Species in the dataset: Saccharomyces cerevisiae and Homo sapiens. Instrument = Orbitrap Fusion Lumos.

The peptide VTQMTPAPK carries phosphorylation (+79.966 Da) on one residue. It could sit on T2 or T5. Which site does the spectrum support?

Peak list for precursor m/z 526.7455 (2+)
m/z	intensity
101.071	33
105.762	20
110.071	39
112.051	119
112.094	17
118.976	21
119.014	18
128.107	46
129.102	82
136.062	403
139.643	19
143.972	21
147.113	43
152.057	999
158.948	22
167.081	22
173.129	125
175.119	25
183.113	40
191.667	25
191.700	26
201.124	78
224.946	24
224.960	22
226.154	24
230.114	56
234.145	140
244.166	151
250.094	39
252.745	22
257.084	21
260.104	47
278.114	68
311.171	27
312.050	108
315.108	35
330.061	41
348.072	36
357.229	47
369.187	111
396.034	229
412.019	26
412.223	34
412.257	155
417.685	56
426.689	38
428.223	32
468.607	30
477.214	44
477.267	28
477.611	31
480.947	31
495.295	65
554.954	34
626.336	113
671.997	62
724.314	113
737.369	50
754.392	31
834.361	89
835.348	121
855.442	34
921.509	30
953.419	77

The modification is located at T5, i.e. VTQMT[+79.9663]PAPK. T5 fits b2 at 201.124, y7 2+ at 426.689 and y6 at 724.314; the alternative, T2, fails to.

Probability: 99%
Matched peaks: 101.071 [immonium Q], 129.102 [y1-H2O], 147.113 [y1], 173.129 [a2], 183.113 [b2-H2O], 201.124 [b2], 226.154 [y2-H2O], 244.166 [y2], 311.171 [b3-H2O], 412.257 [y4], 417.685 [y7-H2O 2+], 426.689 [y7 2+], 428.223 [y8-H3PO4 2+], 477.214 [y8 2+], 495.295 [y5-H3PO4], 626.336 [y6-H3PO4], 724.314 [y6], 754.392 [y7-H3PO4], 834.361 [y7-H2O], 835.348 [y7-NH3], 855.442 [y8-H3PO4], 953.419 [y8]